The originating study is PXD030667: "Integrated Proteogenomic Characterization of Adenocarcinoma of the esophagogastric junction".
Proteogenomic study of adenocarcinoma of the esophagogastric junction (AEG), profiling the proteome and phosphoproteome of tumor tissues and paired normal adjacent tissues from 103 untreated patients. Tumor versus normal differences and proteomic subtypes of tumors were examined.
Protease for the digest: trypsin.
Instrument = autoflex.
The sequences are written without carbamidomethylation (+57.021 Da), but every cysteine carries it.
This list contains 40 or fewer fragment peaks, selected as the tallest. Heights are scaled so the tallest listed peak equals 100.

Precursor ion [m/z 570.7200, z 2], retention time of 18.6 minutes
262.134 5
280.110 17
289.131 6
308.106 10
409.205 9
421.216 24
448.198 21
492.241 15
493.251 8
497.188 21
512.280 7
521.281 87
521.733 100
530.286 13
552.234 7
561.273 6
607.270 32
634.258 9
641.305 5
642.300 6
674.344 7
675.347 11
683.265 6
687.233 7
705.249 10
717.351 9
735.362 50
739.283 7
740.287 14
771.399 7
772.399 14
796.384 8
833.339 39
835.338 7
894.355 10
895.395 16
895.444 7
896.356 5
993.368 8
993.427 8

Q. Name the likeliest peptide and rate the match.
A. {"FCKDT(ph)FDK": "firm"}

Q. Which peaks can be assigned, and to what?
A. 409.205 -> y3; 705.249 -> y5; 833.339 -> y6; 993.368 -> y7; 497.188 -> y7++; 308.106 -> b2; 492.241 -> y4-H3PO4; 607.270 -> y5-H3PO4; 687.233 -> y5-H2O; 735.362 -> y6-H3PO4; 895.395 -> y7-H3PO4; 448.198 -> y7-H3PO4++; 634.258 -> b5-H3PO4; 896.356 -> b7-H3PO4; 280.110 -> a2; 521.733 -> parent-H3PO4++; 289.131 -> internal CK

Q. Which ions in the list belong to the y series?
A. y3, y5, y6 and y7.

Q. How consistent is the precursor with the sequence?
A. Error in ppm: -9.1 (calculated m/z 570.7252).

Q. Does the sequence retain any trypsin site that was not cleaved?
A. Uncut after K3; total 1.

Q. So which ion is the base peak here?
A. Ion parent-H3PO4++ is the peak at m/z 521.733: the whole peptide after loss of phosphoric acid.